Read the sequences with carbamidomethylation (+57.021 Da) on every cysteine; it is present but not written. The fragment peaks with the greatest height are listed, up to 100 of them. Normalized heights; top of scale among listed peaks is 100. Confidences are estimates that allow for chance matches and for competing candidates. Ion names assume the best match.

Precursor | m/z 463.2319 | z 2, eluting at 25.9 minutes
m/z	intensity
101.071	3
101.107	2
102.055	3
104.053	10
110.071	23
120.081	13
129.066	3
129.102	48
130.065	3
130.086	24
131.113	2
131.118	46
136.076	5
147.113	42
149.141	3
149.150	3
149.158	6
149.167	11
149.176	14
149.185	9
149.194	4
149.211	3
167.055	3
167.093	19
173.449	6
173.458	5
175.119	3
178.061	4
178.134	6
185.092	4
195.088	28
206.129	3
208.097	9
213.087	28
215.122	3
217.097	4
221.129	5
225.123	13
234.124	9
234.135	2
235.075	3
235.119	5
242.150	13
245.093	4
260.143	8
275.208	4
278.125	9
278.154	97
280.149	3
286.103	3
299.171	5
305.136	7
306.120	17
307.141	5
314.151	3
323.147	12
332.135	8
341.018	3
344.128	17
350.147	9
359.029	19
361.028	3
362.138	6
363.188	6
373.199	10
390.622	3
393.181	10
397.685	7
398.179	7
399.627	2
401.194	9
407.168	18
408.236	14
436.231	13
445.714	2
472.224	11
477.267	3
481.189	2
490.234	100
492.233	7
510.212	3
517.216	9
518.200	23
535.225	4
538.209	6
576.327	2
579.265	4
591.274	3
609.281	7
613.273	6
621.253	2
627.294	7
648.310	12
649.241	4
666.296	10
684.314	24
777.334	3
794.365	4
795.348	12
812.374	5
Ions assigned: imm Q (101.071) | imm K (101.107) | imm M (104.053) | imm H (110.071) | y1-H2O (129.102) | y1-NH3 (130.086) | y1 (147.113) | internal GH-CO (167.093) | internal PD-CO (185.092) | internal GH (195.088) | internal PD (213.087) | b2-NH3 (225.123) | internal HP (235.119) | b2 (242.150) | y2-H2O (260.143) | y2 (278.154) | b3 (299.171) | y5^2 (314.151) | internal QGH (323.147) | internal PDM (344.128) | internal HPD (350.147) | y3 (393.181) | y7-H2O^2 (397.685) | y7-NH3^2 (398.179) | internal GHPD (407.168) | a4 (408.236) | b4 (436.231) | y4-H2O (472.224) | internal HPDM (481.189) | y4 (490.234) | y5-H2O (609.281) | y5 (627.294) | b6 (648.310) | y6 (684.314) | y7-H2O (794.365) | y7-NH3 (795.348) | y7 (812.374)
Peptide candidates:
* LQGHPDMK, confident
PTMs: none
Chemical formula: C39H64N12O12S
Monoisotopic mass: 924.4487 Da
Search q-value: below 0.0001
Protein: Transketolase, thiamine diphosphate binding domain protein (tkt, D5RFZ0)
Protein positions: 99-106
Measured neutral mass: 924.449 Da
Order not fixed by the main ion series: none

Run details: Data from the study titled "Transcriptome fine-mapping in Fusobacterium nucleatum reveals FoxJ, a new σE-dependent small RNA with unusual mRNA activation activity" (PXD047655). Sampled organism(s): Fusobacterium nucleatum subsp. nucleatum ATCC 23726. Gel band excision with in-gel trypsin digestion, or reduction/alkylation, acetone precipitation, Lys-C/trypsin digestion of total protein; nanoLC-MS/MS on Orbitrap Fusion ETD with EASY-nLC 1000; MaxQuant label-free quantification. The sample: strain: ATCC 23726; material: cells; genome: NZ_CP028109.1. The protease used was trypsin. The measurements used Orbitrap Fusion as the mass spectrometer and HCD for fragmentation.